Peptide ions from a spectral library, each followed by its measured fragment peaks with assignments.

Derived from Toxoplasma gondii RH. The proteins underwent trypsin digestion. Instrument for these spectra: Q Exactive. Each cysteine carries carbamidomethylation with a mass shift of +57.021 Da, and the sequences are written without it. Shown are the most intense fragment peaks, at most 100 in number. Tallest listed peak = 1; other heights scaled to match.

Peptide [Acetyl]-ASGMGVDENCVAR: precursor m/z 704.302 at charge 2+
104.053=0.118 imm(M)
113.070=0.028
114.055=0.073 b1
127.050=0.011
129.102=0.042 int. GV-CO
157.097=0.017 int. GV
161.073=0.023 int. GM-CO
175.119=0.134 y1
183.076=0.131 b2-H2O
189.069=0.050 int. GM
201.087=0.032 b2
207.079=0.016
212.101=0.017
222.086=0.017
240.097=0.677 b3-H2O
246.090=0.036 int. GMG
246.156=0.139 y2
258.108=0.699 b3
276.101=0.011 int. SGM
313.150=0.061
317.163=0.026
333.122=0.142 int. SGMG
343.141=0.011
345.223=0.049 y3
361.153=0.021 a4
370.172=0.010
371.137=0.031 b4-H2O
389.148=0.230 b4
403.162=0.023 int. MGVD
404.195=0.039
428.161=0.045 b5-H2O
432.190=0.067 y7++
446.169=0.354 b5
481.721=0.011 y8++
499.237=0.018
500.257=0.028
505.255=0.076 y4
527.218=0.010
545.236=0.024 b6
547.216=0.017
575.751=0.028 y10++
619.297=0.157 y5
638.772=0.022 y12-H2O++
695.295=0.076 prec-H2O++
730.322=0.036 y6-H2O
731.311=0.015 y6-NH3
748.338=0.239 y6
845.352=0.025 y7-H2O
846.335=0.039 y7-NH3
863.365=0.953 y7
962.434=0.235 y8
999.508=0.020
1001.454=0.022 y9-H2O
1002.440=0.034
1019.455=1.000 y9
1150.493=0.074 y10
1207.523=0.035 y11
Assignment confidence: 99%